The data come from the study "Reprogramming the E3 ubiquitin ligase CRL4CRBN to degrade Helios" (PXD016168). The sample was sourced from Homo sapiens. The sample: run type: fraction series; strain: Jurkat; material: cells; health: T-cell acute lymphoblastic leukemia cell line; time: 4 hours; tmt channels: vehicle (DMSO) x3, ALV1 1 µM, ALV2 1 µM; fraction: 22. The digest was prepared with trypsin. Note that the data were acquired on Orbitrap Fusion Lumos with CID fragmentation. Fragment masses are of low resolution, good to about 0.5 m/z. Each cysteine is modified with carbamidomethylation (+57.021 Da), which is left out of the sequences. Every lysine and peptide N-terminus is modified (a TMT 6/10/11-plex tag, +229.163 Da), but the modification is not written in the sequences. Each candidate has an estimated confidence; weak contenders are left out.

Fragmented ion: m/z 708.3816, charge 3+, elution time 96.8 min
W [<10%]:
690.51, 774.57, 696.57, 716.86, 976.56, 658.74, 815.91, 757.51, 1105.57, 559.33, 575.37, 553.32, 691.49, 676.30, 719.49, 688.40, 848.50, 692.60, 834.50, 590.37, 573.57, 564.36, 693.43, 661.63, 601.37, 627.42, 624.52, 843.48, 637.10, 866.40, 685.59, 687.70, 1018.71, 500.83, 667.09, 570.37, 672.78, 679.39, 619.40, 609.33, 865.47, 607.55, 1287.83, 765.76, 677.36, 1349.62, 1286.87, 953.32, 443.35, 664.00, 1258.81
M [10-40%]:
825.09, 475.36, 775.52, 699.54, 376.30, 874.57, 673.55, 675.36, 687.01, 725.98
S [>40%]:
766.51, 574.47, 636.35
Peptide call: AAAFEEQEN(+0.98)ETVVVK
Conf.: strong, 95%
Formula: C88[13C]8H153N19[15N]2O32 | Matched intensity: 62% | Cleavages seen: 11 of 14 | From protein: Talin-1 (TLN1, Q9Y490) | Order taken from the database: A1-A3, N9-E10
Ions assigned:
376.30 y1
475.36 y2
574.47 y3
673.55 y4
774.57 y5
1018.71 y7
443.35 b3
590.37 b4
719.49 b5
848.50 b6
976.56 b7
1105.57 b8
553.32 b8++
1349.62 b10
675.36 b10++
725.98 b11++
775.52 b12++
825.09 b13++
874.57 b14++
757.51 y5-NH3
766.51 b12-H2O++
865.47 b14-H2O++
575.37 y3 M+1